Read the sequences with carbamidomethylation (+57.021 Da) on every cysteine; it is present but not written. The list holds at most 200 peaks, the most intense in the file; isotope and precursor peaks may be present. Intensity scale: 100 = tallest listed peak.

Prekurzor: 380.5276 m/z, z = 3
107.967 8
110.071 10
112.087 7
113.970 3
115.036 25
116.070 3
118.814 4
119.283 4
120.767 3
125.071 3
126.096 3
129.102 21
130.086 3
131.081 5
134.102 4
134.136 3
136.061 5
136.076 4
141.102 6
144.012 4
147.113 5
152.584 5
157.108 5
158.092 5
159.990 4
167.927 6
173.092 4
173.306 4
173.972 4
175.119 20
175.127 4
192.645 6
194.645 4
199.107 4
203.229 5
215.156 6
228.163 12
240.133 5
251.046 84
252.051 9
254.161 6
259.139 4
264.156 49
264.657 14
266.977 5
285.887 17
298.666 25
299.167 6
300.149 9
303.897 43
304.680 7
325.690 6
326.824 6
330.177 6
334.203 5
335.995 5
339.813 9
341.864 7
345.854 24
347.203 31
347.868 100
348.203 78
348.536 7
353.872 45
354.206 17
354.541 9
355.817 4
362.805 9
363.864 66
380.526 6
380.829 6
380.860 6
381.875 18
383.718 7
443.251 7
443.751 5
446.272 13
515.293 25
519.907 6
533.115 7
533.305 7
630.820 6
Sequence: RRVDS[Phospho]VATR, probability 0.99
Modifications: phosphorylation on S5
Formula: C42H79N18O17P
Monoisotopic mass: 1138.5608 Da
Matched intensity: 40%
Peaks accounted for: 175.119 y1, 347.203 y3, 446.272 y4, 157.108 b2++, 264.156 b4++, 158.092 y1-NH3, 259.139 y2-NH3, 330.177 y3-NH3, 515.293 y5-H3PO4, 443.251 y8-H3PO4++, 298.666 b5-H3PO4++, 383.718 b7-H3PO4++, 347.868 parent-H3PO4+++, 380.526 parent+++, 112.087 R-NH3 immonium, 264.657 b4++ isotope, 299.167 b5-H3PO4++ isotope, 348.203 parent-H3PO4+++ isotope, 348.536 parent-H3PO4+++ 2nd isotope, 380.860 parent+++ isotope, 443.751 y8-H3PO4++ isotope

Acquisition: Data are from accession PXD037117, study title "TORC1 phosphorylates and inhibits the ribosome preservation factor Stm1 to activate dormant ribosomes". The study covers Saccharomyces cerevisiae and Homo sapiens. Tandem mass spectra were obtained on Orbitrap Fusion Lumos.